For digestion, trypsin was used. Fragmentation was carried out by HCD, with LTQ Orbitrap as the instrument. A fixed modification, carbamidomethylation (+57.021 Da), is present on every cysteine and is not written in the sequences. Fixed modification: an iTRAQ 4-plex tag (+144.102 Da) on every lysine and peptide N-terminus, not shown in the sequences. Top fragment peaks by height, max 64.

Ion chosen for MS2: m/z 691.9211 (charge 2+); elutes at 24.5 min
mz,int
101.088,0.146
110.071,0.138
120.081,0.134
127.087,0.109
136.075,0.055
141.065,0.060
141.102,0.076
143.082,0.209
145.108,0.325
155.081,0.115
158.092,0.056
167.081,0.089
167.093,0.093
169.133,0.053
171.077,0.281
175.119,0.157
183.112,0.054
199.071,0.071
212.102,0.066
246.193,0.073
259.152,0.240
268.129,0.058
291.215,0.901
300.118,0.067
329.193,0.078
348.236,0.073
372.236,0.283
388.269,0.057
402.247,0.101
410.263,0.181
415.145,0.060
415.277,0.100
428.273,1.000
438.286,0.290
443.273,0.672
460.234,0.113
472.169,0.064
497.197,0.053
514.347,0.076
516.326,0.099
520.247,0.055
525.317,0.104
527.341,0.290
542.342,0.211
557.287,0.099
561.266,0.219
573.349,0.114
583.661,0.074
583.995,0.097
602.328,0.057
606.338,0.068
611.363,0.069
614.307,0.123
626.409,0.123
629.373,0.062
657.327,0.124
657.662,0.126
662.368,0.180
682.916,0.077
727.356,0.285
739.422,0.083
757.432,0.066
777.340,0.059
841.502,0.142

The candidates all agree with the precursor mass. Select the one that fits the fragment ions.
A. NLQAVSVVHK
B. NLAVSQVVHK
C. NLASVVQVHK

Select B (NLAVSQVVHK).

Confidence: 99%
Annotation:
110.071: immonium H
145.108: whole tag
259.152: b1+
291.215: y1+
372.236: b2+
410.263: y2-H2O+
415.277: a3+
428.273: y2+
443.273: b3+
514.347: a4+
525.317: b4-NH3+
527.341: y3+
542.342: b4+
611.363: b5-H2O+
626.409: y4+
629.373: b5+
682.916: prec-H2O++
739.422: b6-H2O+
757.432: b6+
841.502: y6+